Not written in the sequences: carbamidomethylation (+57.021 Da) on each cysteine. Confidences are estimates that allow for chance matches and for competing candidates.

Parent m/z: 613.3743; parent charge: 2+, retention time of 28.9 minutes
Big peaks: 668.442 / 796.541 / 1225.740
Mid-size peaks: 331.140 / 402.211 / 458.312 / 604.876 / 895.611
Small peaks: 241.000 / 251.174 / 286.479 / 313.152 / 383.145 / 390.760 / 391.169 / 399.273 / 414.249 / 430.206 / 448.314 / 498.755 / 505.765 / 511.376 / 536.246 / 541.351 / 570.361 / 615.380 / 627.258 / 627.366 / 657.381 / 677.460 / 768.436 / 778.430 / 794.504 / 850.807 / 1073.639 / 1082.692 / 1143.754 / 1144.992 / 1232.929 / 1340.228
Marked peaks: y4 (458.312), y6 (668.442), y7 (796.541), y8 (895.611), y8 2+ (448.314), y9 2+ (541.351), b3 (331.140), b4 (430.206), b7 (768.436), a4 (402.211), prec (1225.740), int. WVK (414.249)
Peptide matches: {"SGWVKPIIIGR": "confident"}
Precursor error: -0.2 ppm
Matched intensity: 84%
Cleavages seen: 5 of 10
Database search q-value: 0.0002
From protein: Isocitrate dehydrogenase [NADP] cytoplasmic (IDH1, O75874)
Observed mass: 1224.734 Da
Specificity: one end was not made by the enzyme

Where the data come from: Sample source (organism): Homo sapiens. For digestion, trypsin was used. MS used: maXis.